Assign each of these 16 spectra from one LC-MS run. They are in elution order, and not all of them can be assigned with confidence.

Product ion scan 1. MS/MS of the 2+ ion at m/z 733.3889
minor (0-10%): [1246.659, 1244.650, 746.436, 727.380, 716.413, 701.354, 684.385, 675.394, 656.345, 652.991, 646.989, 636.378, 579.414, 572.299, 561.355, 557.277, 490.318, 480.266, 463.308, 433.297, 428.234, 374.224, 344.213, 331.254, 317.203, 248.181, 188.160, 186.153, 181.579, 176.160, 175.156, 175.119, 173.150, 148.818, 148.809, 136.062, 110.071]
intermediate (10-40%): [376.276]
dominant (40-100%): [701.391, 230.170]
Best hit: (+229.16)-M(+15.99)DEVANQGK(+229.16) (90%)
Molecular formula: C55[13C]8H106N14[15N]2O21S; Observed mass: 1464.763 Da
Identified fragments:
230.17  intact tag
701.39  precursor-CH4SO(2+)
376.28  y1
428.23  b2-CH4SO
557.28  b3-CH4SO
433.30  y2
746.44  y5
727.38  b5-CH4SO
656.35  b4-CH4SO
675.39  y4
561.36  y3

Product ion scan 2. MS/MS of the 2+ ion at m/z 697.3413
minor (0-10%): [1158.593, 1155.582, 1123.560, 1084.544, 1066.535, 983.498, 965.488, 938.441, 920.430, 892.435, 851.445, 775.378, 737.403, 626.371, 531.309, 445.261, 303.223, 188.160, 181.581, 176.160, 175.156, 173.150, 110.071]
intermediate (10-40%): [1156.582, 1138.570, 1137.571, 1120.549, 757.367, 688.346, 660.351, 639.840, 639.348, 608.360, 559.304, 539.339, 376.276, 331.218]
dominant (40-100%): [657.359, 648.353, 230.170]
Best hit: (+229.16)-TNNES(+79.97)YK(+229.16) (99%)
Molecular formula: C51[13C]8H95N12[15N]2O22P; Observed mass: 1392.668 Da
Identified fragments:
648.35  precursor-H3PO4(2+)
230.17  intact tag
376.28  y1
539.34  y2
331.22  b1
688.35  b4
757.37  b5-H3PO4
608.36  y3-H3PO4
559.30  b3
660.35  a4
445.26  b2
965.49  y6-H3PO4
737.40  y4-H3PO4
303.22  a1
920.43  b6-H3PO4
851.45  y5-H3PO4
531.31  a3

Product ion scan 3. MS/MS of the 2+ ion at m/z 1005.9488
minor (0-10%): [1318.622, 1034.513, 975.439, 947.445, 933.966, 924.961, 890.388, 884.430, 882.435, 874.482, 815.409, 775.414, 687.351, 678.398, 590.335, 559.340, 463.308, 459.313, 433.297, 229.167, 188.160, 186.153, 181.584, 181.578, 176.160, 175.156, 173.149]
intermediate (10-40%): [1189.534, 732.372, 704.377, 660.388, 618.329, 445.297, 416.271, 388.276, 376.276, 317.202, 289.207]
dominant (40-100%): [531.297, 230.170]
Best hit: (+229.16)-SVDSNM(+15.99)C(+57.02)VDTNS(+79.97)K(+229.16) (70%); or (+229.16)-SVDSNM(+15.99)C(+57.02)VDT(+79.97)NSK(+229.16) (25%)
The doubt is over which residue is modified.
Observed mass: 2009.883 Da
Identified fragments, taking the likeliest candidate:
230.17  intact tag
531.30  b3
317.20  b1
376.28  y1
660.39  y4-H3PO4
732.37  b5
445.30  y2-H3PO4
289.21  a1
388.28  a2
416.27  b2
704.38  a5
618.33  b4
1189.53  b9-CH4SO
775.41  y5-H3PO4
559.34  y3-H3PO4
975.44  b7-CH4SO
815.41  b6-CH4SO
874.48  y6-H3PO4
1034.51  y7-H3PO4
590.34  a4

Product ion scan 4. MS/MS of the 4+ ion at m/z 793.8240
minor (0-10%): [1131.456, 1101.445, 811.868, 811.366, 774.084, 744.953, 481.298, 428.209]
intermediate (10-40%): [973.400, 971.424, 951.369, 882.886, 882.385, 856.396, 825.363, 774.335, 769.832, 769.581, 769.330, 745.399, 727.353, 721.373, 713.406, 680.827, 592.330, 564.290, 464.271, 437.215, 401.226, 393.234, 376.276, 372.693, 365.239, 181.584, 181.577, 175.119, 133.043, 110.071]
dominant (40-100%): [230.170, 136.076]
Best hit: (+229.16)-YAQENNS(+79.97)RGEC(+57.02)ENYC(+57.02)DEYYSRR (90%)
Molecular formula: C124[13C]4H188N38[15N]O50PS2; Observed mass: 3171.267 Da
Identified fragments:
136.08  immonium Y
230.17  intact tag
175.12  y1
437.22  y6(2+)
769.83  precursor-H3PO4(4+)+2i
769.58  precursor-H3PO4(4+)+i
464.27  b2
882.89  b13-H3PO4(2+)+i
393.23  b1
592.33  b3
721.37  b4
882.39  b13-H3PO4(2+)
564.29  y4-NH3
372.69  y5(2+)
365.24  a1
401.23  y3-NH3
133.04  immonium C(cam)
727.35  y5-NH3
971.42  y7-NH3
825.36  b12-H3PO4(2+)
769.33  precursor-H3PO4(4+)
680.83  b10-H3PO4(2+)
856.40  y6-NH3
1101.45  b16-H3PO4(2+)
1131.46  y8-NH3
428.21  y6-H2O(2+)

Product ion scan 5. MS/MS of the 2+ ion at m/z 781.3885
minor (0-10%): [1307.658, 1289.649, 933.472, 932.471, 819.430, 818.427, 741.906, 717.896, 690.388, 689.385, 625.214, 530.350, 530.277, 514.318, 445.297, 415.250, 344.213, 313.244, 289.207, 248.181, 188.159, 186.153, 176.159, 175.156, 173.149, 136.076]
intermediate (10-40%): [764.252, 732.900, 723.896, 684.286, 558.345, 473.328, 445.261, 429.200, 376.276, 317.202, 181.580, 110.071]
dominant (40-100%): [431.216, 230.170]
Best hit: (+229.16)-SQLMENSS(+79.97)K(+229.16) (85%); or (+229.16)-SQLMENS(+79.97)SK(+229.16) (10%)
The doubt is over which residue is modified.
Molecular formula: C56[13C]8H111N14[15N]2O24PS; Observed mass: 1560.762 Da
Identified fragments, taking the likeliest candidate:
230.17  intact tag
376.28  y1
445.26  b2
558.35  b3
317.20  b1
530.35  a3
689.39  b4
445.30  y2-H3PO4
818.43  b5
289.21  a1
932.47  b6

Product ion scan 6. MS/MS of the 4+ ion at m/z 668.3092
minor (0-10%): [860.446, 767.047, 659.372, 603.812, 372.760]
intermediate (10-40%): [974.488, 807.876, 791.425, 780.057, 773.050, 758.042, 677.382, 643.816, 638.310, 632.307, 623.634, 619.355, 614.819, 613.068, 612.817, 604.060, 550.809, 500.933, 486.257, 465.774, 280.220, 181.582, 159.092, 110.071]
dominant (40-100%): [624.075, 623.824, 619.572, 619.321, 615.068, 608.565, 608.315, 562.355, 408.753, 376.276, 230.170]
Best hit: (+229.16)-K(+229.16)NDNTS(+79.97)ERDNS(+79.97)NDWK(+229.16) (80%); or (+229.16)-K(+229.16)NDNT(+79.97)SERDNS(+79.97)NDWK(+229.16) (20%)
The doubt is over which residue is modified.
Observed mass: 2669.208 Da
Identified fragments, taking the likeliest candidate:
562.36  y2
230.17  intact tag
408.75  b3(2+)
376.28  y1
677.38  y3
159.09  immonium W
791.43  y4
465.77  b4(2+)
550.81  b6-H3PO4(2+)
643.82  precursor-H3PO4(4+)
974.49  y6-H3PO4
860.45  y5-H3PO4
659.37  y3-H2O

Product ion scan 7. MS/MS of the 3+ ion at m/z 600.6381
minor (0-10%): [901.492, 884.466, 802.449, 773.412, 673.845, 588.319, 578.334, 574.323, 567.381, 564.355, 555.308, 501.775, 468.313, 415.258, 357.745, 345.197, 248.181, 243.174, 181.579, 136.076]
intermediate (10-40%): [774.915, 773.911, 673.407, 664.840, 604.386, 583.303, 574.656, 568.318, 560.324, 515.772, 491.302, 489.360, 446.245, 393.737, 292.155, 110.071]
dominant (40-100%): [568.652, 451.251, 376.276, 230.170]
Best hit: (+229.16)-SEHIS(+79.97)SM(+15.99)VDIK(+229.16) (70%); or (+229.16)-SEHISS(+79.97)M(+15.99)VDIK(+229.16) (30%)
The doubt is over which residue is modified.
Observed mass: 1798.892 Da
Identified fragments, taking the likeliest candidate:
230.17  intact tag
376.28  y1
110.07  immonium H
583.30  b3
446.25  b2
489.36  y2
604.39  y3
292.16  b3(2+)
555.31  a3

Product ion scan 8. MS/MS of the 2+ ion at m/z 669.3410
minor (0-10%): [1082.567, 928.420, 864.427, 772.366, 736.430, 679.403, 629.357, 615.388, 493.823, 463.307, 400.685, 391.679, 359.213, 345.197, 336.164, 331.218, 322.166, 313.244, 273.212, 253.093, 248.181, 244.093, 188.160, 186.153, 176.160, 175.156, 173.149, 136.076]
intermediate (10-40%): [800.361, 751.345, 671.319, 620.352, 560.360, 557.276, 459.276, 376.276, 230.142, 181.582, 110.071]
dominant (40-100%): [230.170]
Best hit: (+229.16)-DIS(+79.97)YSSK(+229.16) (40%); or (+229.16)-DISYS(+79.97)SK(+229.16) (40%); or (+229.16)-DISY(+79.97)SSK(+229.16) (15%)
The doubt is over which residue is modified.
Observed mass: 1336.667 Da
Identified fragments, taking the likeliest candidate:
230.17  intact tag
376.28  y1
620.35  precursor-H3PO4(2+)
345.20  b1
463.31  y2
136.08  immonium Y
864.43  b6-H3PO4

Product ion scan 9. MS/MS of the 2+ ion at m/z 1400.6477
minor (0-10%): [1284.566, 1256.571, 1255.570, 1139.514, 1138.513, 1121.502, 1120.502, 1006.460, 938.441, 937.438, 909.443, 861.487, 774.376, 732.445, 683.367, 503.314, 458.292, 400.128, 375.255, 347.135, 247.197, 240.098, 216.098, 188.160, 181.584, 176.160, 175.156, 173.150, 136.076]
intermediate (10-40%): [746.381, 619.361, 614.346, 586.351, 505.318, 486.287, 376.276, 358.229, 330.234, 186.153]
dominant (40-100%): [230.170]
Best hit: (+229.16)-QQQC(+57.02)YSNYITS(+79.97)QEEINEK(+229.16) (40%); or (+229.16)-QQQC(+57.02)YSNYIT(+79.97)SQEEINEK(+229.16) (30%); or (+229.16)-QQQC(+57.02)YSNY(+79.97)ITSQEEINEK(+229.16) (30%)
The doubt is over which residue is modified.
Observed mass: 2799.281 Da
Identified fragments, taking the likeliest candidate:
230.17  intact tag
358.23  b1
376.28  y1
486.29  b2
330.23  a1
619.36  y3
614.35  b3
746.38  a4
505.32  y2
586.35  a3
774.38  b4
458.29  a2
1121.50  b7-H2O+i
136.08  immonium Y
732.45  y4
1120.50  b7-H2O
909.44  a5
861.49  y5
1139.51  b7+i
938.44  b5+i
1138.51  b7
937.44  b5
1006.46  b6-H2O

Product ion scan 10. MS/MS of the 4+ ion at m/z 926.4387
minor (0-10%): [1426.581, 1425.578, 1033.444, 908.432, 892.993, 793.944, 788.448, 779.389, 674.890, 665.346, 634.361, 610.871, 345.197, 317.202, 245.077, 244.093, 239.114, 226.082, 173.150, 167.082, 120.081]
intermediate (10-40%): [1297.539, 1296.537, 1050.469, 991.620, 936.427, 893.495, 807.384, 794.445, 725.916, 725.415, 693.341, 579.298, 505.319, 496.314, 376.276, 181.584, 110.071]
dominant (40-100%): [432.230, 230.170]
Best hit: (+229.16)-SDFNNENMDELNVS(+79.97)PTHTEIDK(+229.16)EEK(+229.16) (98%)
Molecular formula: C145[13C]12H248N36[15N]3O59PS; Observed mass: 3701.726 Da
Identified fragments:
230.17  intact tag
432.23  b2
693.34  b4
376.28  y1
807.38  b5
110.07  immonium H
936.43  b6
1050.47  b7
579.30  b3
496.31  y4(2+)
725.92  y8(2+)+i
725.42  y8(2+)
991.62  y4
505.32  y2
1297.54  b9+i
893.50  y11(2+)+i
1296.54  b9
794.45  y9(2+)+i
793.94  y9(2+)
120.08  immonium F
317.20  b1
1426.58  b10+i
245.08  DE internal
634.36  y3
908.43  a6
244.09  NE internal
665.35  a4
674.89  y7(2+)
1425.58  b10
779.39  a5
1033.44  b7-NH3
239.11  TH internal
892.99  y11(2+)
226.08  NE-H2O internal

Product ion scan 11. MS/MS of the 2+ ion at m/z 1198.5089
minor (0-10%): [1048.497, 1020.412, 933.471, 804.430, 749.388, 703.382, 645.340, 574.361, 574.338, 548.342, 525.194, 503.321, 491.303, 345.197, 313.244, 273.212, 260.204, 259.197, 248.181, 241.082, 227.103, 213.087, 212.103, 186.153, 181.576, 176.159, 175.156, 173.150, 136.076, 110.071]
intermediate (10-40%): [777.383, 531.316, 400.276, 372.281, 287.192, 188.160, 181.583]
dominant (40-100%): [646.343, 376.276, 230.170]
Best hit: (+229.16)-GIMDMPNSEDET(+79.97)EM(+15.99)DK(+229.16) (45%); or (+229.16)-GIMDMPNS(+79.97)EDETEM(+15.99)DK(+229.16) (40%)
The doubt is over which residue is modified.
Observed mass: 2395.003 Da
Identified fragments, taking the likeliest candidate:
230.17  intact tag
646.34  b4
376.28  y1
287.19  b1
372.28  a2
400.28  b2
777.38  b5
531.32  b3
259.20  a1
491.30  y2
574.34  y3-CH4SO
749.39  a5
503.32  a3
703.38  y4-CH4SO
212.10  PN internal

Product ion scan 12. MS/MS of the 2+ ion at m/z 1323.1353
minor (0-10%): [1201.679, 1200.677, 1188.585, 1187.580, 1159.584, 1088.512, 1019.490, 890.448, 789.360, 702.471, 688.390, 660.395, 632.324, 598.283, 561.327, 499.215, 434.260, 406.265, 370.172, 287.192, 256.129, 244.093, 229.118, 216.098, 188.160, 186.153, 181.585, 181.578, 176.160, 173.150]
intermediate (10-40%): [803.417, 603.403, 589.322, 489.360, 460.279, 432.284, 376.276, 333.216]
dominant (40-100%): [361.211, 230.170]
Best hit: (+229.16)-MVEVDSES(+79.97)VC(+57.02)PGTNEVNLK(+229.16) (98%)
Molecular formula: C102[13C]8H184N25[15N]2O41PS2; Observed mass: 2644.256 Da
Identified fragments:
230.17  intact tag
361.21  b1
589.32  b3
803.42  b5
376.28  y1
460.28  b2
333.22  a1
603.40  y3
489.36  y2
432.28  a2
561.33  a3
688.39  b4
499.22  PGTNE internal
1088.51  b8-H3PO4
702.47  y4
1201.68  y9+i
890.45  b6
1019.49  b7
1200.68  y9
1188.59  b9-H3PO4+i
370.17  PGTN internal
660.40  a4
216.10  TN internal
244.09  NE internal
1187.58  b9-H3PO4
256.13  PGT internal
598.28  PGTNEV internal
229.12  VE internal

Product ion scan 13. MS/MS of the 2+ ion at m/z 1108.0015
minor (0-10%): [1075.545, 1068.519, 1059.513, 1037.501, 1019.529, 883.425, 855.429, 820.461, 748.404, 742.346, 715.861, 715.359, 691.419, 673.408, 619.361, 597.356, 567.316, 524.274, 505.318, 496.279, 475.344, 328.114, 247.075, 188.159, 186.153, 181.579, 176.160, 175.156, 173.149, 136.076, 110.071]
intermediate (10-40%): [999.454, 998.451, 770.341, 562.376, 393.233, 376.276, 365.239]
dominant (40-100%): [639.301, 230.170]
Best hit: (+229.16)-YMDMLDTS(+79.97)EEESVK(+229.16) (55%); or (+229.16)-YMDMLDT(+79.97)SEEESVK(+229.16) (45%)
The doubt is over which residue is modified.
Observed mass: 2213.988 Da
Identified fragments, taking the likeliest candidate:
230.17  intact tag
639.30  b3
376.28  y1
393.23  b1
365.24  a1
999.45  b6+i
998.45  b6
770.34  b4
562.38  y3
524.27  b2
475.34  y2
883.43  b5
691.42  y4
820.46  y5
496.28  a2
247.08  MD internal
136.08  immonium Y
742.35  a4
855.43  a5
673.41  y4-H2O

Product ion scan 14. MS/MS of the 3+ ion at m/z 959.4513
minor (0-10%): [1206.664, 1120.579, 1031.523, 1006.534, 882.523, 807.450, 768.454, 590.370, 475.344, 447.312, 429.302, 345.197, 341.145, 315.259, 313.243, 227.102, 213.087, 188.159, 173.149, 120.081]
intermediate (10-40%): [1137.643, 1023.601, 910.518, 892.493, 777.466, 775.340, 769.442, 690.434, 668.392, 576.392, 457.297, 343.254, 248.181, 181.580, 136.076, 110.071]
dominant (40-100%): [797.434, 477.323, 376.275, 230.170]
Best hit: (+229.16)-LNPNELLNS(+79.97)TS(+79.97)PSNNDSNVTK(+229.16) (40%); or (+229.16)-LNPNELLNSTS(+79.97)PS(+79.97)NNDSNVTK(+229.16) (25%); or (+229.16)-LNPNELLNST(+79.97)S(+79.97)PSNNDSNVTK(+229.16) (20%); or (+229.16)-LNPNELLNS(+79.97)TSPS(+79.97)NNDSNVTK(+229.16) (5%)
The doubt is over which residue is modified.
Observed mass: 2875.332 Da
Identified fragments, taking the likeliest candidate:
230.17  intact tag
376.28  y1
477.32  y2
797.43  b5
457.30  b2
910.52  b6
777.47  y5
1023.60  b7
343.25  b1
576.39  y3
690.43  y4
1137.64  b8
668.39  b4
892.49  y6
769.44  a5
1006.53  y7
429.30  a2
882.52  a6
315.26  a1
1206.66  b9-H3PO4
1120.58  y8
341.15  PNE internal

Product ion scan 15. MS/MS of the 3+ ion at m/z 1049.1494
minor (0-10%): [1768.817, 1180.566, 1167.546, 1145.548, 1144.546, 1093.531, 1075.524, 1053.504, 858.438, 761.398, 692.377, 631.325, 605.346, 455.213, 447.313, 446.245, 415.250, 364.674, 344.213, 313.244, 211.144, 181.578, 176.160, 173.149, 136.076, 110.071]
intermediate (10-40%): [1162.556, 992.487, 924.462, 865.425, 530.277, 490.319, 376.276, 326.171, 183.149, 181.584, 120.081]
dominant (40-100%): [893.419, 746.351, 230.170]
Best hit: (+229.16)-NADTDFVTSVPLDEFNEYS(+79.97)SDNK(+229.16) (95%)
Molecular formula: C128[13C]8H204N29[15N]2O52P; Observed mass: 3144.426 Da
Identified fragments:
746.35  b5
230.17  intact tag
893.42  b6
120.08  immonium F
376.28  y1
490.32  y2
530.28  b3
992.49  b7
924.46  y6-H3PO4
326.17  PLD internal
183.15  PL-CO internal
1162.56  b9-H2O
865.43  a6
344.21  b1
761.40  y5-H3PO4
455.21  PLDE internal
692.38  y4
1075.52  b8-H2O
136.08  immonium Y
631.33  b4
1167.55  y8-H3PO4
1053.50  y7-H3PO4
1093.53  b8
1180.57  b9
211.14  PL internal
605.35  y3
415.25  b2
1768.82  y13-H3PO4

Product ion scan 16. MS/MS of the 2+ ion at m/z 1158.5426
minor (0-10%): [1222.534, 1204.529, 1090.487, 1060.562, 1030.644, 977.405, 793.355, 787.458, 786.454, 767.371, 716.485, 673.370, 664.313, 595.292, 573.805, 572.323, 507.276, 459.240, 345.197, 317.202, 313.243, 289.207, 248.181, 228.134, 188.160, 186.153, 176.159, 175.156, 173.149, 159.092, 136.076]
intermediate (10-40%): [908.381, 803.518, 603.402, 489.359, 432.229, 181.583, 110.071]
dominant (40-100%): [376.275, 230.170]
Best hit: (+229.16)-SDYS(+79.97)EDS(+79.97)INISINIK(+229.16) (98%)
Molecular formula: C88[13C]8H158N20[15N]2O39P2; Observed mass: 2315.071 Da
Identified fragments:
230.17  intact tag
376.28  y1
432.23  b2
603.40  y3
489.36  y2
908.38  b6-H3PO4
803.52  y5
595.29  b3
136.08  immonium Y
664.31  b4-H3PO4
317.20  b1
793.36  b5-H3PO4
1030.64  y7
289.21  a1
716.49  y4

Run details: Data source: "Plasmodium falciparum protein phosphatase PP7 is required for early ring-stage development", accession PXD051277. The sample is from Plasmodium falciparum 3D7. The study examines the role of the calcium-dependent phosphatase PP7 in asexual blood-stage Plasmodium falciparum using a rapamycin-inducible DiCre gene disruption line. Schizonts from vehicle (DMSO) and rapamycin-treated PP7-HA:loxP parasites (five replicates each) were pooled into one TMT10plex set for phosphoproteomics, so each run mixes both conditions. Sample details: strain: 3D7 DiCre PP7-HA:loxP; material: schizonts (saponin-lysed parasite pellet); medium: RPMI 1640 with Albumax II in human erythrocytes; extract: SMOAC phosphopeptide enrichment, basic reversed-phase fractionation; tmt channels: vehicle (DMSO) vs rapamycin-induced PP7 disruption, 5 each; fraction: fraction 4. The protein sample was treated with trypsin for digestion. Which instrument and fragmentation? Orbitrap Eclipse and HCD.